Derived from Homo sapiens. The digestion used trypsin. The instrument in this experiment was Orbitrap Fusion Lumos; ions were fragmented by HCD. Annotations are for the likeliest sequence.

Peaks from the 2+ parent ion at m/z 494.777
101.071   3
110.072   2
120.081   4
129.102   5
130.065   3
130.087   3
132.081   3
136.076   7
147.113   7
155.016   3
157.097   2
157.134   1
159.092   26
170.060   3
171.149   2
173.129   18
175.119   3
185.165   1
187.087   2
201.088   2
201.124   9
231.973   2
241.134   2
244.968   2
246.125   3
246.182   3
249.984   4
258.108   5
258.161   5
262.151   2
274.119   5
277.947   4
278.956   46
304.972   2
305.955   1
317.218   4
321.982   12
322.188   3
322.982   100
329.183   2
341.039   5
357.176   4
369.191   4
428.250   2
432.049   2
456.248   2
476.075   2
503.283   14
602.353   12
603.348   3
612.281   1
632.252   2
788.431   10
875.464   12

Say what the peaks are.
129.102 (y1-H2O), 130.087 (y1-NH3), 147.113 (y1), 159.092 (imm W), 173.129 (a2), 201.124 (b2), 246.182 (y2), 258.108 (int GEA), 317.218 (y3), 357.176 (int VGEA), 369.191 (b3-H2O), 428.250 (y4-H2O), 503.283 (y5), 602.353 (y6), 788.431 (y7), 875.464 (y8)

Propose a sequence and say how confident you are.
* ISWVGEAVK: confident, 99%

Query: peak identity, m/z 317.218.
m/z 317.218: y3, the last 3 residues (AVK), charge 1+.

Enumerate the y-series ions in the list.
y1, y2, y3, y5, y6, y7 and y8.

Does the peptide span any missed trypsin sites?
None were missed.

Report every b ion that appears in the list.
b2.